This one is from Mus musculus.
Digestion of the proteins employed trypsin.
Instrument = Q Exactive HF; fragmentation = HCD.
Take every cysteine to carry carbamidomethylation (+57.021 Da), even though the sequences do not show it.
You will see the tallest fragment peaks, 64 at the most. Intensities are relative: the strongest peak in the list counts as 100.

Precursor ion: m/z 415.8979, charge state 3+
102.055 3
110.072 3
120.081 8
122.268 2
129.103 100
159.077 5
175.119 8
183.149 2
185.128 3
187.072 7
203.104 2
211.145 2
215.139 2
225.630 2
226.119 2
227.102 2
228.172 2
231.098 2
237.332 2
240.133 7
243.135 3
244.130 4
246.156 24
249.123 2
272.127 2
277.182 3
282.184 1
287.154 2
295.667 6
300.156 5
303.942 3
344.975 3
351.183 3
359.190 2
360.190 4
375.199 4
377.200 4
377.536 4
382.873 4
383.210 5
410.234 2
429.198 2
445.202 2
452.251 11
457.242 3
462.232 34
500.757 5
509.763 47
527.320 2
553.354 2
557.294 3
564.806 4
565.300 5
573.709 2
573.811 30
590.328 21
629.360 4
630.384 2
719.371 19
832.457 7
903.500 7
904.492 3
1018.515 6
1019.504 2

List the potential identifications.
* VKDALEKSEAR | 0.99

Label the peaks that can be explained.
175.119 -> y1; 246.156 -> y2; 375.199 -> y3; 462.232 -> y4; 590.328 -> y5; 295.667 -> y5++; 719.371 -> y6; 360.190 -> y6++; 832.457 -> y7; 903.500 -> y8; 452.251 -> y8++; 1018.515 -> y9; 509.763 -> y9++; 573.811 -> y10++; 228.172 -> b2; 527.320 -> b5; 445.202 -> y4-NH3; 287.154 -> y5-NH3++; 351.183 -> y6-H2O++; 500.757 -> y9-H2O++; 564.806 -> y10-H2O++; 565.300 -> y10-NH3++; 211.145 -> b2-NH3; 159.077 -> internal DA-CO; 185.128 -> internal AL; 187.072 -> internal DA; 215.139 -> internal LE-CO; 243.135 -> internal LE; 244.130 -> internal KD; 300.156 -> internal DAL; 429.198 -> internal DALE; 102.055 -> Imm-E

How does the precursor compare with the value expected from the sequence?
The theoretical value, m/z 415.8981, yields a relative error of -0.5 ppm.

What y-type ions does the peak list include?
y1, y2, y3, y4, y5, y6, y7, y8, y9 and y10.

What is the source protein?
Myosin-6 (Myh6, Q02566), residues 861 to 871; it is shared, with other genes numbering 1.